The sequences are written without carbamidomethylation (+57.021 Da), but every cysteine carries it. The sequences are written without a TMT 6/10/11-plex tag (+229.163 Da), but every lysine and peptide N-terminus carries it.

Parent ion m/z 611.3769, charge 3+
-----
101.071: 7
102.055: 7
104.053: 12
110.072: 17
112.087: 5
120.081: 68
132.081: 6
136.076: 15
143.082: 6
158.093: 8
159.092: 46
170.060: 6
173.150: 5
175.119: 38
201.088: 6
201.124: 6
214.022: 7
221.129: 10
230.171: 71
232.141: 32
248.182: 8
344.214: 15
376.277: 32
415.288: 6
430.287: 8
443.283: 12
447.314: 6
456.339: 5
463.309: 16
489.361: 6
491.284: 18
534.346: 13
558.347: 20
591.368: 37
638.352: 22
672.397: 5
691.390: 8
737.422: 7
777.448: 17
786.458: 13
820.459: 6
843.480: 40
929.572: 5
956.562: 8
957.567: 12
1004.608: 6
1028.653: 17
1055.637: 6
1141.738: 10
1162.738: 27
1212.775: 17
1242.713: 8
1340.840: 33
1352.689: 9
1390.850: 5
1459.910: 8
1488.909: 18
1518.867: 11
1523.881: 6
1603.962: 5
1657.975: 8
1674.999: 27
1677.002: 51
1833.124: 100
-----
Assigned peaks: 230.171 -> tag ion | 120.081 -> imm. F | 175.119 -> y1 | 1340.840 -> b8 | 1488.909 -> y11 | 1212.775 -> b7 | 1028.653 -> b5 | 344.214 -> b1 | 443.283 -> b2 | 1141.738 -> b6 | 158.093 -> y1-NH3 | 691.390 -> y6 | 101.071 -> imm. Q | 415.288 -> a2 | 112.087 -> imm. R-NH3
Call: NVIDKLAQFVAR
Assignment confidence: 99%
Modifications: only the fixed ones
Molecular formula: C78[13C]8H144N20[15N]2O21
Theoretical neutral mass: 1831.1085 Da
Precursor error: +0.2 ppm
Bonds covered: 7 of 11
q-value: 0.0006
Source protein: Calcium homeostasis endoplasmic reticulum protein (CHERP, Q8IWX8)
Order not shown by the fragments: I3-K5, F9-A11

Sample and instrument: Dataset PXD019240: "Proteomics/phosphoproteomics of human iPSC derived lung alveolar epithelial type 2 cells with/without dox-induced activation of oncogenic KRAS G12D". Sample origin: Homo sapiens. Recorded for this sample: strain: iPSC line with NKX2-1 GFP and SFTPC tdTomato reporters; material: iPSC-derived alveolar epithelial type 2 cells; genotype: doxycycline-inducible KRAS G12D in AAVS1; extract: whole proteome; tmt mix: doxycycline vs vehicle. Digestion protease: trypsin. Tandem mass spectra were obtained on Q Exactive HF-X. These are deconvoluted peaks, so an ion of higher charge, the precursor included, can appear at its 1+ m/z.